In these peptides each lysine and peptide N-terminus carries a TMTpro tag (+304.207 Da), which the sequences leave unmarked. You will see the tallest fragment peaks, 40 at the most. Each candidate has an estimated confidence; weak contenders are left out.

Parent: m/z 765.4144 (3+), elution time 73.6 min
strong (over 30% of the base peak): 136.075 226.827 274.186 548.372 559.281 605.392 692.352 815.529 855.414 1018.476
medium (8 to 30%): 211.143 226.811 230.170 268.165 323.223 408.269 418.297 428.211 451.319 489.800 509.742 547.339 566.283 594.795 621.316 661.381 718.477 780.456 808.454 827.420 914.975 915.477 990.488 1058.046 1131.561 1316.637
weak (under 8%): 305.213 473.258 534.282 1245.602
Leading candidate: NDSAYYIGGAYPLGPK (99%)
Mods: only the fixed ones | Theoretical neutral mass: 2293.2240 Da | Precursor mass error: -1.1 ppm | Bond coverage: 13 of 15 | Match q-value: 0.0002 | Protein: PorV/PorQ family protein (Bd3141, Q6MIL4) | Residues: 145-160 | Measured neutral mass: 2293.221 Da | Order not shown by the fragments: N1-D2
Identified fragments:
y(1) 451.319
y(2) 548.372
y(3) 605.392
y(4) 718.477
y(5) 815.529
y(5)^2 408.269
y(6)^2 489.800
b(2) 534.282
b(3) 621.316
b(4) 692.352
b(5) 855.414
b(6) 1018.476
b(7) 1131.561
b(9) 1245.602
b(10) 1316.637
a(5) 827.420
a(6) 990.488
int(PL) 211.143
int(PLG) 268.165
immonium Y 136.075
tag ion 305.213

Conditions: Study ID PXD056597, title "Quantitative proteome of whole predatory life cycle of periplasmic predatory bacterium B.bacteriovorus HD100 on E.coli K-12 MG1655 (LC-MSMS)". The sample is from Bdellovibrio bacteriovorus HD100. Conditions of this sample: strain: HD100 and K-12 MG1655; material: cell pellet; genotype: wild type; medium: Ca/HEPES buffer. Enzymatic digestion was performed using trypsin. Data were collected on Orbitrap Fusion Lumos.